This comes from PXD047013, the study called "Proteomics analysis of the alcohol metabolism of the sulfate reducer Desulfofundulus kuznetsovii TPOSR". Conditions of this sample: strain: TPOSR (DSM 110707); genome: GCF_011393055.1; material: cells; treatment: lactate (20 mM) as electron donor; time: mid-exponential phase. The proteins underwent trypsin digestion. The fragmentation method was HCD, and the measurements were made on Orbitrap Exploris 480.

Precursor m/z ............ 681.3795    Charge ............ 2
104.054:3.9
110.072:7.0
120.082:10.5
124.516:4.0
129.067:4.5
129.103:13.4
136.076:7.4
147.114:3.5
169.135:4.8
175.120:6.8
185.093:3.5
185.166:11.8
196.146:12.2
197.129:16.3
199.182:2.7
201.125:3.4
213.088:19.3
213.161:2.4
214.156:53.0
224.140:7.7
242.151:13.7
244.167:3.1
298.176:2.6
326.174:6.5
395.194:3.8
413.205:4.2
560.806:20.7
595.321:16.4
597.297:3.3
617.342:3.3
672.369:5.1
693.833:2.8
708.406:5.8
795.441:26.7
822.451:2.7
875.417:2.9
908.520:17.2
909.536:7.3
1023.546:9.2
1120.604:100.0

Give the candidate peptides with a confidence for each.
QIPDISLGTVYR
ID confidence: confident

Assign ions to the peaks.
mz,ion
136.08,immonium Y
175.12,y1
185.09,internal PD-CO
201.13,internal IS
213.09,internal PD
214.16,a2
224.14,b2-H2O
242.15,b2
326.17,internal IPD
413.21,internal PDIS
560.81,y10^2
595.32,y5
617.34,y11^2
672.37,prec-H2O^2
708.41,y6
795.44,y7
908.52,y8
1023.55,y9
1120.60,y10

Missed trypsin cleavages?
There are none.

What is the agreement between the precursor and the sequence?
Calculation gives m/z 681.3748, hence an error of +6.9 ppm.

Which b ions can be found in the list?
b2.

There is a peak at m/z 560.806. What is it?
At m/z 560.806 the ion is y10^2, which denotes the last 10 residues (PDISLGTVYR), charge 2+.